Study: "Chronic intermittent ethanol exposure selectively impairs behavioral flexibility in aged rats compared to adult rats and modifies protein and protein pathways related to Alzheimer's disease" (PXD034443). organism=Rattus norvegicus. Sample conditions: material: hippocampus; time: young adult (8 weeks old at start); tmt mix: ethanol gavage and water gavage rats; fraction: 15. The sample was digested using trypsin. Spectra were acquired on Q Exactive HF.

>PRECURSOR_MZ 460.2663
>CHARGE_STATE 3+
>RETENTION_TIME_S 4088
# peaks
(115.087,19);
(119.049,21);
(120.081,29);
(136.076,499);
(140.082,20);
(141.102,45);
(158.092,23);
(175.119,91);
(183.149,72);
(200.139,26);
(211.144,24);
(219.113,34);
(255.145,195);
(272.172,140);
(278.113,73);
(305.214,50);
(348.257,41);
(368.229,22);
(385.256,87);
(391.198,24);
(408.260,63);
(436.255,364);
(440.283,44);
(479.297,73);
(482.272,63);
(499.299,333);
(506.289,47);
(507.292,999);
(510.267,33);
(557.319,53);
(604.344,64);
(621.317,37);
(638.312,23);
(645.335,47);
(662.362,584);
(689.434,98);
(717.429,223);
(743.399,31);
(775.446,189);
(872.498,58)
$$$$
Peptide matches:
* [+304.2071]-MAPLYNLPR (0.99)
Modified residues: a TMTpro tag on the N-terminus
Calculated monoisotopic mass: 1377.7763 Da
Intensity explained: 90%
Neutral mass: 1377.777 Da
Order taken from the database: none
Peak labels:
175.12,y1
272.17,y2
385.26,y3
499.30,y4
662.36,y5
775.45,y6
872.50,y7
436.26,b1
507.29,b2
604.34,b3
717.43,b4
158.09,y1-17
255.15,y2-17
368.23,y3-17
482.27,y4-17
645.34,y5-17
408.26,a1
479.30,a2
689.43,a4
183.15,PL-28 internal
211.14,PL internal
278.11,YN internal
391.20,LYN internal
136.08,imm Y
305.21,intact tag